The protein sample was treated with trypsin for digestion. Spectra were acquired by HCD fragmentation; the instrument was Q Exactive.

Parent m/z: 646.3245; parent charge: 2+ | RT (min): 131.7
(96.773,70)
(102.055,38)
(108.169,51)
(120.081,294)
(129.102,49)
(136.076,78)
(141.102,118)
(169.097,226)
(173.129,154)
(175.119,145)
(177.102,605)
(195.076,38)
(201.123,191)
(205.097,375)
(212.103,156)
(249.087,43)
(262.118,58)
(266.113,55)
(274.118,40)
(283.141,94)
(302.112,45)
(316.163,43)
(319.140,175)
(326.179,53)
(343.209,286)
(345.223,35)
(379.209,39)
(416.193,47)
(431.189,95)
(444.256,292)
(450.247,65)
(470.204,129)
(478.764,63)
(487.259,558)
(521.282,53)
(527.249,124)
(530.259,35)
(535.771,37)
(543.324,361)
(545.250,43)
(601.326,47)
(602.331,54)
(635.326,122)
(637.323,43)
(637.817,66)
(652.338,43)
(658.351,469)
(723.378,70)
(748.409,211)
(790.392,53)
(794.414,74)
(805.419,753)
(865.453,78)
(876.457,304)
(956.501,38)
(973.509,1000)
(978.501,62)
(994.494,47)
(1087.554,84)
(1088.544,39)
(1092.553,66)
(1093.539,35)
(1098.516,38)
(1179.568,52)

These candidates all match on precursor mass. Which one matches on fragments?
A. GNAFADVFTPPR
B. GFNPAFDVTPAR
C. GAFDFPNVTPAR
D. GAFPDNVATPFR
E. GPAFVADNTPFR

Answer: B (GFNPAFDVTPAR). Number of matched b and y ions: 1 for A, 13 for B, 4 for C, 1 for D and 1 for E.

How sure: confident
Peaks accounted for: imm F (120.08) | internal-PA-CO (141.10) | internal-PA (169.10) | internal-VT-CO (173.13) | y1 (175.12) | a2 (177.10) | internal-VT (201.12) | b2 (205.10) | internal-NP (212.10) | internal-FN (262.12) | internal-NPA (283.14) | b3-NH3 (302.11) | internal-PAF (316.16) | b3 (319.14) | y3-NH3 (326.18) | y3 (343.21) | b4 (416.19) | internal-PAFD (431.19) | y4 (444.26) | b5-NH3 (470.20) | y9(2+) (487.26) | internal-PAFDV (530.26) | y10-NH3(2+) (535.77) | y5 (543.32) | parent-H2O(2+) (637.32) | parent-NH3(2+) (637.82) | y6 (658.35) | y7 (805.42) | y8 (876.46) | y9 (973.51) | y10 (1087.55) | y10 M+1 (1088.54)